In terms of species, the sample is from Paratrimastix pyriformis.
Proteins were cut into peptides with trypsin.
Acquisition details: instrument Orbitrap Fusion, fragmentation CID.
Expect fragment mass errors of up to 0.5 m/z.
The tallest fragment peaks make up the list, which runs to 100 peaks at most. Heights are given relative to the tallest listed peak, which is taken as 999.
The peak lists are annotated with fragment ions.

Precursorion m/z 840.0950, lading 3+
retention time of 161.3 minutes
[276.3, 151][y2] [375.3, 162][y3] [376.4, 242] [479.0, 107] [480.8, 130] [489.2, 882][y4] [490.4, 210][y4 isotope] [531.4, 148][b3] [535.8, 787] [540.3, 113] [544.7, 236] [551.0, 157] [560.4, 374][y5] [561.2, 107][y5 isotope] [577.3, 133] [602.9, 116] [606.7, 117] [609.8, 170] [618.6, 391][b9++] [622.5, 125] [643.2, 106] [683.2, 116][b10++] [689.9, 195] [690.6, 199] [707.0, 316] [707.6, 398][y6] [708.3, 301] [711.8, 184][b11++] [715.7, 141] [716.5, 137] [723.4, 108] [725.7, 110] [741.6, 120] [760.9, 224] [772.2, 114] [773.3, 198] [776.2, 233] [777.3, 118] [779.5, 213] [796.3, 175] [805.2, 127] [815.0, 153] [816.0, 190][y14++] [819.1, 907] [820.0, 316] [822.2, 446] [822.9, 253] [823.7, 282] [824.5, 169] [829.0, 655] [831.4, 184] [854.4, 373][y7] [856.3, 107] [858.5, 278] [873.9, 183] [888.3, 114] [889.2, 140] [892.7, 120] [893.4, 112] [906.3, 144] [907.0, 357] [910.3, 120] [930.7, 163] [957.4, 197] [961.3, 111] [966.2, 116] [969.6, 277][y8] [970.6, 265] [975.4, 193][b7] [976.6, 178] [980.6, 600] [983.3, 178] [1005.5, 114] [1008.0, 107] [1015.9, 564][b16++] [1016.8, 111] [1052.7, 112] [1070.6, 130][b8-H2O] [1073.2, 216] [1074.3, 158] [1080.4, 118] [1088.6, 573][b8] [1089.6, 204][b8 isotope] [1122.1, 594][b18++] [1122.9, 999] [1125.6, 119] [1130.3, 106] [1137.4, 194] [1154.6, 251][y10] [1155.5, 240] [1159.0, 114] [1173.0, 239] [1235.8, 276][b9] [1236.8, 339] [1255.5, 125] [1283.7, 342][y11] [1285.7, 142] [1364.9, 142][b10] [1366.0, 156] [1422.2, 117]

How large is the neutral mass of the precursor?
Result 2517.263 Da; calc: (m/z − 1.00728) × 3.

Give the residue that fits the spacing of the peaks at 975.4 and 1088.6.
With a residue mass of 113.1, leucine or isoleucine (L/I) matches the gap of 113.2.

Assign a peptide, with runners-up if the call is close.
[TMT6plex]-TTVEIDSLFEGQDFFANVTR
Reliability: 99%
Other candidates: none

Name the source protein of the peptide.
Heat shock cognate 70 kDa protein (PAPYR_3570, A0ABQ8ULX2), residues 284 to 303 (other genes whose proteins hold it: 1).

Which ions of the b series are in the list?
b3, b7, b8, b9, b10, b11, b16 and b18.

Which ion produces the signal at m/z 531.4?
m/z 531.4 represents b3, namely the first 3 residues (TTV), charge 1+.